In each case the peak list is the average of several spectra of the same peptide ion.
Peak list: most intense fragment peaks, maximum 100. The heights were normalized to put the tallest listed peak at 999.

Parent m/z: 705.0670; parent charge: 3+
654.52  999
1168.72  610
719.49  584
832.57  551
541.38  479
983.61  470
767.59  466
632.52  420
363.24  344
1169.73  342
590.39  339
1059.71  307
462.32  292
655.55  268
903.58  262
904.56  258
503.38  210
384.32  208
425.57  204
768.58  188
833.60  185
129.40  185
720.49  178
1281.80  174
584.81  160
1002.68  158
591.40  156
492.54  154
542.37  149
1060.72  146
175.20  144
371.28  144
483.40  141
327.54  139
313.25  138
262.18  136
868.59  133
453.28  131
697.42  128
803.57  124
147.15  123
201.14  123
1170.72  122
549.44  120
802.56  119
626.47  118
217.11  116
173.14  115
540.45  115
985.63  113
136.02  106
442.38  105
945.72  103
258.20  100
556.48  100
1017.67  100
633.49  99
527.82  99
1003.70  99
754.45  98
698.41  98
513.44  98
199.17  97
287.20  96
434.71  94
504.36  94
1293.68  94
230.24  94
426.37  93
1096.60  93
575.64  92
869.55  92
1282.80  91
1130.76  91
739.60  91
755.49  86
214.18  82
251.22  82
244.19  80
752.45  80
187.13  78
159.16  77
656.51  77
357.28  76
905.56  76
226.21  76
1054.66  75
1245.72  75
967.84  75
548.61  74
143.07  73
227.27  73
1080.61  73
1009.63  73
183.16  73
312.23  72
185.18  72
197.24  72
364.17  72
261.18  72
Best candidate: RVDAVLLTDAGGLLSGIVTDK [99%]
Monoisotopic mass: 2112.1790 Da
Matched intensity: 61%
Backbone bonds with an ion: 17 of 20
Assignments: b6 (654.52) | b12 (1168.72) | y7 (719.49) | y8 (832.57) | b5 (541.38) | b9 (983.61) | b7 (767.59) | y6 (632.52) | y3 (363.24) | b12 13C (1169.73) | y11 (1059.71) | y4 (462.32) | b6 13C (655.55) | b7(2+) (384.32) | b7 13C (768.58) | y8 13C (833.60) | y7 13C (720.49) | b13 (1281.80) | b12(2+) (584.81) | y10 (1002.68) | b9(2+) (492.54) | b5 13C (542.37) | y11 13C (1060.72) | b3 (371.28) | y2 (262.18) | b8 (868.59) | y1 (147.15) | a6 (626.47) | y10-NH3 (985.63) | b4 (442.38) | y9 (945.72) | b11(2+) (556.48) | y6 13C (633.49) | b10(2+) (527.82) | y10 13C (1003.70) | a5 (513.44) | b8 13C (869.55) | b13 13C (1282.80) | y12 (1130.76) | a7 (739.60) | y2-H2O (244.19) | b10 (1054.66) | y13 (1245.72) | y3 13C (364.17)

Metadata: Organism: Zea mays. Precursor fragmentation: HCD. Fragment masses are of low resolution, good to about 0.5 m/z.